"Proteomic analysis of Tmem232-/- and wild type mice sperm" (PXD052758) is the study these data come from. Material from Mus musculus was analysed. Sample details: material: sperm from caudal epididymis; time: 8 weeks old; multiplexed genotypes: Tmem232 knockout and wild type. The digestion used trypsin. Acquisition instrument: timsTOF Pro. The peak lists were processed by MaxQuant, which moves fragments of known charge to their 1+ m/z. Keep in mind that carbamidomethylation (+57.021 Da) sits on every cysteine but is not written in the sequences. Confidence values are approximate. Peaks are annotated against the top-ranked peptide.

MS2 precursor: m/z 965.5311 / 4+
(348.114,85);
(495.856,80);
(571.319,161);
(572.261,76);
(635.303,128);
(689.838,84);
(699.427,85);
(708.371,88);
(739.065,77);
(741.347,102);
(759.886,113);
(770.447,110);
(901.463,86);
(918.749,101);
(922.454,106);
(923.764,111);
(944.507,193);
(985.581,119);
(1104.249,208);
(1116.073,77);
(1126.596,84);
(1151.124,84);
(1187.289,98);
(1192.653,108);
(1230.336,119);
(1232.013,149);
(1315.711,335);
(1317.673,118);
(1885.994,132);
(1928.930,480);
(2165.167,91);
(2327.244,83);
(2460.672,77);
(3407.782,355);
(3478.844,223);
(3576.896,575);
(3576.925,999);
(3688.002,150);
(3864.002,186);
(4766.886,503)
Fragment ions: y5 = 571.319; y6 = 699.427; y7 = 770.447; y31^3 = 1192.653; y32^3 = 1230.336; y17 = 1885.994; y29 = 3407.782; y30 = 3478.844
Assignment: AVLPAVCFNRPFLIVIYHTSAQSILFMAKVNNPK
Chance of being right: 60%